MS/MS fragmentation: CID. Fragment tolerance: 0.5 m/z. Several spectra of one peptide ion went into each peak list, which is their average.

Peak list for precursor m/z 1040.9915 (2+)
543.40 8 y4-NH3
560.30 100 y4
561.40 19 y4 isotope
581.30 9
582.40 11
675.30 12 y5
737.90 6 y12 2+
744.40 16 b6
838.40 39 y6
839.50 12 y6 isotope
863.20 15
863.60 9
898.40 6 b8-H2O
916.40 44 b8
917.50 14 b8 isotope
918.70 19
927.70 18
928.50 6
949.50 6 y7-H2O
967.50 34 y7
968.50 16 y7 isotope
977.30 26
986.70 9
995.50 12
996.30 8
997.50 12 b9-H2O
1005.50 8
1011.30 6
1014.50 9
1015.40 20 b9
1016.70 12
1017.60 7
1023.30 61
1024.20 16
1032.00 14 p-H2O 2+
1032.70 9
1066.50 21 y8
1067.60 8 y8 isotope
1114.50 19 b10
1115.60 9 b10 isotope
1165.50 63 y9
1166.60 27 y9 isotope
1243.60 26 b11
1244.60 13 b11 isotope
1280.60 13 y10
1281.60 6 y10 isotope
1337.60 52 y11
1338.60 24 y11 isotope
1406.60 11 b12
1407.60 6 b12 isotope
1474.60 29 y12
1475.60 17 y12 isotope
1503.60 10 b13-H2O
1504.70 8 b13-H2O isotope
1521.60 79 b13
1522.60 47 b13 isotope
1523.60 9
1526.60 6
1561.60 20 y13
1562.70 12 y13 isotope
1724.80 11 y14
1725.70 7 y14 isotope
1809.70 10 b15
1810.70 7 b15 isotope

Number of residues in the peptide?
Length: 17 residues.

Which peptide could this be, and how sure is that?
1) KVEYSHGDVVEYDC[+57.0215]KPR - 0.99

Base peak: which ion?
The ion at m/z 560.30 is y4, corresponding to the last 4 residues (CKPR), charge 1+.

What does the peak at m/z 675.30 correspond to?
You are looking at y5 at m/z 675.30, which corresponds to the last 5 residues (DCKPR), charge 1+.

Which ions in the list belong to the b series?
b6, b8, b9, b10, b11, b12, b13 and b15.

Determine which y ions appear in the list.
y4, y5, y6, y7, y8, y9, y10, y11, y12, y13 and y14.